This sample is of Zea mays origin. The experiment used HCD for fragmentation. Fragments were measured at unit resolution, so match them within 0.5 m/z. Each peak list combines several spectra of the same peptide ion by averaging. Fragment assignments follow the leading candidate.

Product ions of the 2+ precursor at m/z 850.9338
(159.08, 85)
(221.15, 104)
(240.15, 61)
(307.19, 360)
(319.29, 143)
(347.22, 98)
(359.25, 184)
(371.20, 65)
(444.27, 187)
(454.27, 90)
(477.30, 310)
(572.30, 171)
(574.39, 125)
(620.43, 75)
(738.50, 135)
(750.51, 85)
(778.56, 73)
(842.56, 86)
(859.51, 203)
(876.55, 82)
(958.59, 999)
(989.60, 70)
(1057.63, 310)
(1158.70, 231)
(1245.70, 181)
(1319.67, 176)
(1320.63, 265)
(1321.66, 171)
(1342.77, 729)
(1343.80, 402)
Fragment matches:
  738.50 y6
  958.59 y8 +YG
  1057.63 y9 +V
  1158.70 y10 +T
  1245.70 y11 +S
  1342.77 y12 +P
  359.25 b4
  778.56 y7-17
  1343.80 y12 iso1
Call: GDVSPSTVYGAEHLLR
Confidence in the match: 0.90
Chemical formula: C74H117N21O25 | Backbone bonds with an ion: 6 of 15